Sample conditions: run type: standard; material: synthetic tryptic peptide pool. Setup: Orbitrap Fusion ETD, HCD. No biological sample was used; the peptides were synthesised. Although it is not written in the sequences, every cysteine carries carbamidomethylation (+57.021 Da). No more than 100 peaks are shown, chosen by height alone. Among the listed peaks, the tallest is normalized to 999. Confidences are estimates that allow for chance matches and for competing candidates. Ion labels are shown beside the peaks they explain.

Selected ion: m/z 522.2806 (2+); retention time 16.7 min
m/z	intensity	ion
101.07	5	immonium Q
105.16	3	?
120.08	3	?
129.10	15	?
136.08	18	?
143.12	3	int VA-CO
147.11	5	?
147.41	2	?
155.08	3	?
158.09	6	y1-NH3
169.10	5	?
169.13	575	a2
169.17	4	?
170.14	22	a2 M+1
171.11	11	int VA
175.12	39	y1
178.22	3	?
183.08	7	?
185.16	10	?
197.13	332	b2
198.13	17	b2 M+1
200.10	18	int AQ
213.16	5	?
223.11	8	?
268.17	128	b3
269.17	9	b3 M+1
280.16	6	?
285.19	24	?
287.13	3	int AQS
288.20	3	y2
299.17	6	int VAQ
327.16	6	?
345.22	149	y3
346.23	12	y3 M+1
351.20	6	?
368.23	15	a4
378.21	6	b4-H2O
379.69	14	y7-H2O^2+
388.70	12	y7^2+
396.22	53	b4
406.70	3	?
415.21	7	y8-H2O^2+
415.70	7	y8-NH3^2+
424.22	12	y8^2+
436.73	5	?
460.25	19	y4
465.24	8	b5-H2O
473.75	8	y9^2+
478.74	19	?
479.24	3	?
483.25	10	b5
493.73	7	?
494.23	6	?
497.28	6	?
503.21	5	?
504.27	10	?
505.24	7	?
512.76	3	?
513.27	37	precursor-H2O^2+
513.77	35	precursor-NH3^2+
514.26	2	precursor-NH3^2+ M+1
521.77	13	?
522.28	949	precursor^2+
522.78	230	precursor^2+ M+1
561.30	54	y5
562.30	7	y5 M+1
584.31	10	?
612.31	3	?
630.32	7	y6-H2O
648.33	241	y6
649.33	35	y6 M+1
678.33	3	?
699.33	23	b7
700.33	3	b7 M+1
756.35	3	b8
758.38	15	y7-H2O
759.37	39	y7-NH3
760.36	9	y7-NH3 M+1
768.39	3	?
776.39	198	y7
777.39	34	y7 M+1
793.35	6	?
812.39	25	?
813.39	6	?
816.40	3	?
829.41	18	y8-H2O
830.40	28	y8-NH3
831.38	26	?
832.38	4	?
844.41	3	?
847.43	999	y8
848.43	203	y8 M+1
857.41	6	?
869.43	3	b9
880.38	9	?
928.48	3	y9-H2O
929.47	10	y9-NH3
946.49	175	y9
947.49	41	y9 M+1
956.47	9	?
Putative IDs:
1. PVAQSTDGIR (prob. 90%)
PTMs: none
Formula: C43H74N14O16
Precursor mass error: +5.7 ppm
Bond coverage: 9 of 9
Neutral mass: 1042.547 Da
Cleavage: one end was not made by the enzyme
Order not fixed by the main ion series: none